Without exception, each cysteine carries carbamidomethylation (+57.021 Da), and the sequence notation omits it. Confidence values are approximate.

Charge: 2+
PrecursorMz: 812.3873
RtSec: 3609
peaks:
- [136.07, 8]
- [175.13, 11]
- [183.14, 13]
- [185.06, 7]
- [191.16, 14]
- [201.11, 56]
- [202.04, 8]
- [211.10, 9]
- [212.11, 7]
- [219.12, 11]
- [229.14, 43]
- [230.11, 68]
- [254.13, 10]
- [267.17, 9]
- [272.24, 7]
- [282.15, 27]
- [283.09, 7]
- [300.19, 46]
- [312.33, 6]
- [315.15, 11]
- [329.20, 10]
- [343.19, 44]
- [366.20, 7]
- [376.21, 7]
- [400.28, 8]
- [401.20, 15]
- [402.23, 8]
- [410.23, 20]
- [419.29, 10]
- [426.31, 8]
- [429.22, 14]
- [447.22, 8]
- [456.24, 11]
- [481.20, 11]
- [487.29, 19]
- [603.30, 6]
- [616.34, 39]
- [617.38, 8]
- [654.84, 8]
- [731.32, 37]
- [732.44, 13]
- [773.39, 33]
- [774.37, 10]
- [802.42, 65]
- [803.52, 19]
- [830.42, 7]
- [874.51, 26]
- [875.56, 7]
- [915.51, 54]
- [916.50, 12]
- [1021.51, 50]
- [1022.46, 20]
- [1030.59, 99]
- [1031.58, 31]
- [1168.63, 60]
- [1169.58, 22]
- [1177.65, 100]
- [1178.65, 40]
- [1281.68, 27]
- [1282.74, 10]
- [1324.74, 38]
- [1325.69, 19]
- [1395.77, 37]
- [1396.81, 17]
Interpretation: EVAFFDLADESAGPR, probability 99%
Mods: none; Elemental formula: C72H106N18O25; Theoretical neutral mass: 1622.7577 Da; Error: +1.5 ppm; Matched intensity: 60%; Cleavages seen: 12 of 14; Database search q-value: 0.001; Observed mass: 1622.760 Da; Stretches of unproven order: E1-V2, G13-P14
Fragment annotation:
175.13: y1+
201.11: a2+
211.10: b2-H2O+
229.14: b2+
254.13: y2-H2O+
282.15: b3-H2O+
300.19: b3+
312.33: y3-NH3+
329.20: y3+
366.20: y7++
400.28: y4+
419.29: a4+
429.22: b4-H2O+
447.22: b4+
487.29: y5+
616.34: y6+
617.38: y6+ M+1
731.32: y7+
732.44: y7+ M+1
802.42: y8+
915.51: y9+
916.50: y9+ M+1
1030.59: y10+
1031.58: y10+ M+1
1177.65: y11+
1178.65: y11+ M+1
1324.74: y12+
1325.69: y12+ M+1
1395.77: y13+
1396.81: y13+ M+1

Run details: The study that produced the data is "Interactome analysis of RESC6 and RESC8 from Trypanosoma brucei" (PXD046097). The sample was obtained from Trypanosoma brucei. Sample details: strain: procyclic form 29-13; material: mitochondrial extract; extract: streptavidin pulldown of biotinylated proteins; genotype: RESC8-TurboID, RESC14 RNAi. Protein digestion was performed with trypsin. Fragmentation by HCD; spectra measured on Orbitrap Fusion Lumos. Low-resolution MS/MS; allow 0.5 m/z on fragment masses.